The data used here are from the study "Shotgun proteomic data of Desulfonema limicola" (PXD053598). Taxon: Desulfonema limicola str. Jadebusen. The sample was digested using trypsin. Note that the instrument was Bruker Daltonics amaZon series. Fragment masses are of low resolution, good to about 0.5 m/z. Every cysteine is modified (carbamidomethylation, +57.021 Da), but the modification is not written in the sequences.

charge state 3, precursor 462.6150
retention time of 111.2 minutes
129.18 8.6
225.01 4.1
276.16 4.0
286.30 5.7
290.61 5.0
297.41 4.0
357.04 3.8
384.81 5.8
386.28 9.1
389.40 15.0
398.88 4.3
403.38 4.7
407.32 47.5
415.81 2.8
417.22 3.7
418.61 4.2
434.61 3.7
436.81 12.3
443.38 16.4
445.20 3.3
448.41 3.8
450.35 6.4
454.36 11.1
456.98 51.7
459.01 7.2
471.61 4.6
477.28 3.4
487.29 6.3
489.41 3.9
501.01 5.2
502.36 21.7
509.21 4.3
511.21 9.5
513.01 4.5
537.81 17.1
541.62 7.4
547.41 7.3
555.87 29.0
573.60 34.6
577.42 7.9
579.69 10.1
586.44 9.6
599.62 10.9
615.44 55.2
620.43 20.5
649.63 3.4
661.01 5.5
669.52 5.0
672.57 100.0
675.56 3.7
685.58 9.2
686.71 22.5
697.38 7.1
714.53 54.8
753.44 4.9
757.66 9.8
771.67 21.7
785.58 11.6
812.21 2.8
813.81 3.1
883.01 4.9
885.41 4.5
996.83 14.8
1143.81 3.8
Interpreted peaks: y6 at 672.57 | b6 at 615.44 | b7 at 714.53 | precursor-H2O 3+ at 456.98 | b8 2+ at 407.32 | y5 at 573.60 | b11 2+ at 555.87 | y7 at 771.67 | y4 at 502.36 | b12 2+ or y12-H2O 2+ at 620.43 | y3 at 389.40 | a8 at 785.58 | y7 2+ at 386.28 | y1-H2O at 129.18 | y8 2+ at 450.35 | b5 at 487.29 | y2 at 276.16
Shortlist:
1. KSTVAQVVAILEK (confidence 0.99)
PTMs: none
Elemental formula: C62H112N16O19
Mass error: -4.2 ppm
Cleavages seen: 7 of 12
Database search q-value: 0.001
Protein: ATP synthase subunit alpha (atpA, A0A975GEX2)
Species: Desulfonema limicola
Residues whose order the peaks leave open: K1-A5, E12-K13